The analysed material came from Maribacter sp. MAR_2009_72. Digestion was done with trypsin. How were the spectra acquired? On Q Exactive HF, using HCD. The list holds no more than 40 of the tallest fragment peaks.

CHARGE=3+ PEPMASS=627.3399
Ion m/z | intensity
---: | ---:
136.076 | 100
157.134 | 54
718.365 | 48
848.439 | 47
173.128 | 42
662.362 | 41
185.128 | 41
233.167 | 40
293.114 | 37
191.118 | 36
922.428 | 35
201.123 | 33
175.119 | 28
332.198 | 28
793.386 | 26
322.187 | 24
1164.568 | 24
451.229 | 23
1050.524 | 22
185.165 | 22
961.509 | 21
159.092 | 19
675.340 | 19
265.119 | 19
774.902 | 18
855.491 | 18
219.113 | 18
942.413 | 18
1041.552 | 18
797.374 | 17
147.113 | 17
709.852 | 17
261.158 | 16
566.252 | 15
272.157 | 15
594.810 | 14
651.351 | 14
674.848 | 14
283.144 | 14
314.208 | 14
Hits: {"AIFISALNKENLDEFR": "45%", "ALFISALNKENLDEFR": "45%"}
I/L variants: identical fragment masses.
Observed mass: 1878.998 Da
Ion assignments, taking the likeliest candidate: {"a2": 157.134, "int IS-CO": 173.128, "y1": 175.119, "b2": 185.128, "int IS": 201.123, "int IF-CO": 233.167, "int IF": 261.158, "y2": 322.187, "b3": 332.198, "y3": 451.229, "y4": 566.252, "y11(2+)": 674.848, "y12-NH3(2+)": 709.852, "y12(2+)": 718.365, "y13(2+)": 774.902, "y6": 793.386, "y14(2+)": 848.439, "y7": 922.428, "y8": 1050.524, "y9": 1164.568}